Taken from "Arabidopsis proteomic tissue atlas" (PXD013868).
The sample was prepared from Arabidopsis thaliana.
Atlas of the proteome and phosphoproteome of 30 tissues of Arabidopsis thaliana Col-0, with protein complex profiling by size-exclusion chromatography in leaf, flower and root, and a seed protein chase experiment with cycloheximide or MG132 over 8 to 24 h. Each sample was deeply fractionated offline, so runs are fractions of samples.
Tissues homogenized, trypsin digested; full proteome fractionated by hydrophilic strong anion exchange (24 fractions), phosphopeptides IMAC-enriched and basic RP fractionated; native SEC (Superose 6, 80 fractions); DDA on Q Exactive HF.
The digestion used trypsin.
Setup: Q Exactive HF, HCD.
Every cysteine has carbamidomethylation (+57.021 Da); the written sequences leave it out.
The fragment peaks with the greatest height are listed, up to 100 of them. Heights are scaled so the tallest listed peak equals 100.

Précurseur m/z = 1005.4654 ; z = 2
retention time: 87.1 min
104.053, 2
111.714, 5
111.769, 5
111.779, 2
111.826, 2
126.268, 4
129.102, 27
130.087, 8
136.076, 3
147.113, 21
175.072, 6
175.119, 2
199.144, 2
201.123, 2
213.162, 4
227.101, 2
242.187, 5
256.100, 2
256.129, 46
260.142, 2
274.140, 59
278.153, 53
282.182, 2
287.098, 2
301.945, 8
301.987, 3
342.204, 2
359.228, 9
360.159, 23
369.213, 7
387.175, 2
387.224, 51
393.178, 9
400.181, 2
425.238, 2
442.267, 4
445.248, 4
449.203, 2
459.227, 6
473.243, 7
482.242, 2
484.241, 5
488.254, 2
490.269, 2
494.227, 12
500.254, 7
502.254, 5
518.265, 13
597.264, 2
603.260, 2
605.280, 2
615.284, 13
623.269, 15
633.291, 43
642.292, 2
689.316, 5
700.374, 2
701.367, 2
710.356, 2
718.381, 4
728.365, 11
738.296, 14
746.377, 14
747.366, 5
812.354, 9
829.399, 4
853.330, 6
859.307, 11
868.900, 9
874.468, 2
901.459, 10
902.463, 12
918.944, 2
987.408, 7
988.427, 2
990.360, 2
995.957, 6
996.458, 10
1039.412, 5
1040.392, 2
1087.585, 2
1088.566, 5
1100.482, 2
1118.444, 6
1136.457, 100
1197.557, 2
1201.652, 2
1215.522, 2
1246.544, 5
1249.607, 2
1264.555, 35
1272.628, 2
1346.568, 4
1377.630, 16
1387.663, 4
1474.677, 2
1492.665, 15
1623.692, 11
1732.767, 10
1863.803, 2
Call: SSVLMDIKPWDDETDMK - 99%
PTMs: none
Precursor mass error: +2.0 ppm
Intensity explained: 81%
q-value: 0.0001
Marked peaks: 147.113 = y1+ | 278.153 = y2+ | 393.178 = y3+ | 494.227 = y4+ | 623.269 = y5+ | 738.296 = y6+ | 853.330 = y7+ | 1039.412 = y8+ | 1136.457 = y9+ | 1264.555 = y10+ | 1377.630 = y11+ | 689.316 = y11++ | 1492.665 = y12+ | 1623.692 = y13+ | 812.354 = y13++ | 868.900 = y14++ | 175.072 = b2+ | 274.140 = b3+ | 387.224 = b4+ | 518.265 = b5+ | 633.291 = b6+ | 746.377 = b7+ | 874.468 = b8+ | 1272.628 = b11+ | 1387.663 = b12+ | 1732.767 = b15+ | 1863.803 = b16+ | 129.102 = y1-H2O+ | 130.087 = y1-NH3+ | 260.142 = y2-H2O+ | 1118.444 = y9-H2O+ | 1246.544 = y10-H2O+ | 256.129 = b3-H2O+ | 369.213 = b4-H2O+ | 500.254 = b5-H2O+ | 615.284 = b6-H2O+ | 728.365 = b7-H2O+ | 359.228 = a4+ | 490.269 = a5+ | 718.381 = a7+ | 996.458 = parent-H2O++ | 213.162 = VL internal | 242.187 = IK internal | 360.159 = LMD internal | 459.227 = VLMD internal | 473.243 = LMDI internal | 488.254 = MDIK internal | 104.053 = M immonium